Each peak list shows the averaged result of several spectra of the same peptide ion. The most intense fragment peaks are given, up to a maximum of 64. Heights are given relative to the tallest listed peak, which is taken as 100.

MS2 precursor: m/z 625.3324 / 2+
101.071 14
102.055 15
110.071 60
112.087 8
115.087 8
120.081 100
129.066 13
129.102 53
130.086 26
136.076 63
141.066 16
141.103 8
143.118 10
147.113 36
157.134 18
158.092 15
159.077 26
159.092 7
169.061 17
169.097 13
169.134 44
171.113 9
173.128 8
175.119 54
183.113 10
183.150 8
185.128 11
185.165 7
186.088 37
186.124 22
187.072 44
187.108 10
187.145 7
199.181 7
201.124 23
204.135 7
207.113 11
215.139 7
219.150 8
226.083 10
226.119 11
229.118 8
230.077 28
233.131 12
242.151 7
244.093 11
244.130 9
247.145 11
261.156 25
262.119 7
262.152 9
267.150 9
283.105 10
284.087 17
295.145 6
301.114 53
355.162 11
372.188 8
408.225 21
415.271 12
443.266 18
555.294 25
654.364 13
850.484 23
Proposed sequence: GQN[+0.9840]VPVVFFNK
Chance of being right: 0.99
Elemental formula: C59H88N14O16
Monoisotopic mass: 1248.6503 Da
Share of listed intensity explained: 42%
Protein match: D-galactose/methyl-galactoside binding periplasmic protein MglB (mglB, P0AEE5)
Order taken from the database: G1-Q2, P5-V6
Peak labels:
Q immonium: 101.071
F immonium: 120.081
y1-H2O: 129.102
y1-NH3: 130.086
y1: 147.113
a2: 158.092
b2-NH3: 169.061
b2: 186.088
y2-NH3: 244.130
y2: 261.156
b3-H2O: 283.105
b3-NH3: 284.087
b3: 301.114
y3: 408.225
int(PVVF): 443.266
y4: 555.294
y5: 654.364
y7: 850.484

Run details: The sample derives from Escherichia coli. Frag. method: HCD.